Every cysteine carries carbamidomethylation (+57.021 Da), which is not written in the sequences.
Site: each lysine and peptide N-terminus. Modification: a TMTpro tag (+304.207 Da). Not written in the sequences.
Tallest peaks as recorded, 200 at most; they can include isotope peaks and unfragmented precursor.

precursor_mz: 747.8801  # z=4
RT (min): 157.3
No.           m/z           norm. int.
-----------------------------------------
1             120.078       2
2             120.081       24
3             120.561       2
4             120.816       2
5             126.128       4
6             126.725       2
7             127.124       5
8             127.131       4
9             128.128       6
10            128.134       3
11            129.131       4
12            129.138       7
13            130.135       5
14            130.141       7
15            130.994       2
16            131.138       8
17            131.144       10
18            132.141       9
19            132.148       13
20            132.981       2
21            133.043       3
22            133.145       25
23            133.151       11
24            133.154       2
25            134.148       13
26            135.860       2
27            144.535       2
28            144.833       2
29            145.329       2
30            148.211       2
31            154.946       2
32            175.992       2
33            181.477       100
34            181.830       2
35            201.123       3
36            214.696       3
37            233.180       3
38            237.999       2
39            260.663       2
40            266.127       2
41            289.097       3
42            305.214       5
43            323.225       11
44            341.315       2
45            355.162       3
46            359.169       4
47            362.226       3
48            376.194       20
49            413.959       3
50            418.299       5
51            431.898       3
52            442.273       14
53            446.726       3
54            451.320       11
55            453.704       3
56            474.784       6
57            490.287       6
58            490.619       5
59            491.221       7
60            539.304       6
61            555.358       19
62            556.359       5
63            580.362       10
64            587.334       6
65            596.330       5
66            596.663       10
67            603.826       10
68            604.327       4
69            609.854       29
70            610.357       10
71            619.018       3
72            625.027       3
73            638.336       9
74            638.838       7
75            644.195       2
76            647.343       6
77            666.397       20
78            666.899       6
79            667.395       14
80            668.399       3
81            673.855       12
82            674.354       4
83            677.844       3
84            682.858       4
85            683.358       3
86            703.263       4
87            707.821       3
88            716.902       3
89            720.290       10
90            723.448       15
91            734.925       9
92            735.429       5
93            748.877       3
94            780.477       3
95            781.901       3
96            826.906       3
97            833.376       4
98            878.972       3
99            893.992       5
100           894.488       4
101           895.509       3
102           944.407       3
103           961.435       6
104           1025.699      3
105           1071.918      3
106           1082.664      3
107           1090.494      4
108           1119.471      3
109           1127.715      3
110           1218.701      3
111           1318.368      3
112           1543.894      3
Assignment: HIPAPQEESACQFFFDLSEK [0.99]
Molecular formula: C123[13C]14H204N28[15N]4O40S | Intensity explained: 44% | Protein: CWF19-like protein 1 (Cwf19l1, Q8CI33) | Organism: Mus musculus | Measured neutral mass: 2987.491 Da | Residues the ladder does not order: P3-A4, P5-Q6, C11-Q12, L17-S18
Annotated peaks: 120.081 immonium F | 126.128 reporter ion | 127.124 reporter ion | 127.131 reporter ion | 128.128 reporter ion | 128.134 reporter ion | 129.131 reporter ion | 129.138 reporter ion | 130.135 reporter ion | 130.141 reporter ion | 131.138 reporter ion | 131.144 reporter ion | 132.141 reporter ion | 132.148 reporter ion | 133.043 immonium C(cam) | 133.145 reporter ion | 133.151 reporter ion | 133.154 reporter ion | 134.148 reporter ion | 305.214 tag ion | 355.162 internal-PQE | 362.226 b4++ | 442.273 b1 | 451.320 y1 | 474.784 b6++ | 539.304 b7++ | 555.358 b2 | 556.359 b2 isotope | 580.362 y2 | 603.826 b8++ | 604.327 b8++ isotope | 638.336 b9-H2O++ | 638.838 b9-H2O++ isotope | 647.343 b9++ | 673.855 b10-H2O++ | 674.354 b10-H2O++ isotope | 682.858 b10++ | 683.358 b10++ isotope | 723.448 b4 | 780.477 y4 | 826.906 b12++ | 895.509 y5

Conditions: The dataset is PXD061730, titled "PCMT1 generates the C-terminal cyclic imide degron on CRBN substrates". Species listed for the study: Homo sapiens and Mus musculus. Recorded for this sample: run type: fraction series; material: hippocampus; tmt channels: wild type and Crbn knockout mice (4 each); fraction: 10. The proteins had been digested by trypsin. The fragmentation method was HCD, and the measurements were made on Orbitrap Eclipse.